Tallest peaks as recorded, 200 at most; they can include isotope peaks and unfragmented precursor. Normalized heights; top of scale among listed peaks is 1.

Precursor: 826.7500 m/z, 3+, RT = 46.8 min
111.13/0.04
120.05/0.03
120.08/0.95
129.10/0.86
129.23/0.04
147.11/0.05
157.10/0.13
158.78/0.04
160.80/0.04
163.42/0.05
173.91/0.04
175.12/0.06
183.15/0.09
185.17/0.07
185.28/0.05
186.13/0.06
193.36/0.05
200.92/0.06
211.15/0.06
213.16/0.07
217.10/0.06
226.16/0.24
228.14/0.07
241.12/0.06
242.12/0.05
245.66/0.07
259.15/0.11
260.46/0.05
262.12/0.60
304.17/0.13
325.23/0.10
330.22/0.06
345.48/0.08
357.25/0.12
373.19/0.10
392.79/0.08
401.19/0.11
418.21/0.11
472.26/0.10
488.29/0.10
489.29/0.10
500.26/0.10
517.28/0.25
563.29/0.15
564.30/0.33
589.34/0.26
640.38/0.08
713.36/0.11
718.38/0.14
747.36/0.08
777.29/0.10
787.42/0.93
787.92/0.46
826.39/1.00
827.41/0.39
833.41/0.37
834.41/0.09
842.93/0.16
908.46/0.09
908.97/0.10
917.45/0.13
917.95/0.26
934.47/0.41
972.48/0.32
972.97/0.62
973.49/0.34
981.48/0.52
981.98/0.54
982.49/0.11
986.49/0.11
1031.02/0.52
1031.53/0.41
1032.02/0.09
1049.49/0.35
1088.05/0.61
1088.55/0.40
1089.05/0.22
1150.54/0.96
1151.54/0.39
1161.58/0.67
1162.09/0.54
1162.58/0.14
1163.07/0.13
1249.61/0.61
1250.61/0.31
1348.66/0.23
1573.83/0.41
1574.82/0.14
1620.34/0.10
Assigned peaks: 175.12: y1 +R; 488.29: y4 +ELA; 589.34: y5 +T; 718.38: y6 +E; 833.41: y7 +D; 934.47: y8 +T; 1049.49: y9 +D; 1150.54: y10 +T; 1249.61: y11 +V; 1348.66: y12 +V; 1573.83: y14 +PK; 787.42: y14++; 917.45: y16++ +ME; 981.48: y17++ +Q; 1031.02: y18++ +V; 1088.05: y19++ +N; 1161.58: y20++ +F; 157.10: b2 +GV; 304.17: b3 +F; 418.21: b4 +N; 517.28: b5 +V; 842.93: y15-H2O++; 908.46: y16-H2O++; 972.48: y17-H2O++; 972.97: y17-NH3++; 401.19: b4-NH3; 500.26: b5-NH3; 129.10: a2; 226.16: internal PK; 228.14: internal VQ; 262.12: internal FN; 325.23: internal PKV; 640.38: internal PKVVTD; 120.08: Imm-F; 787.92: y14++ iso1; 834.41: y7 iso1; 917.95: y16++ iso1; 981.98: y17++ iso1; 982.49: y17++ iso2; 1031.53: y18++ iso1; 1032.02: y18++ iso2; 1088.55: y19++ iso1; 1089.05: y19++ iso2; 1151.54: y10 iso1; 1250.61: y11 iso1; 1574.82: y14 iso1
Peptide call: GVFNVQMEPKVVTDTDETELAR
Chance of being right: 99%
Formula: C106H172N28O38S; Mass error: +7.0 ppm; Intensity explained: 74%; Cleavages seen: 16 of 21; Source protein: Eukaryotic translation initiation factor 2 subunit 1 (EIF2S1, P05198); Protein's organism: Homo sapiens; Neutral mass: 2477.228 Da; Order not fixed by the main ion series: G1-V2, M7-E8, P9-K10, E19-A21

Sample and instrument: Sampled organism(s): Homo sapiens. Proteolytic enzyme: trypsin. Fragmentation was carried out by HCD.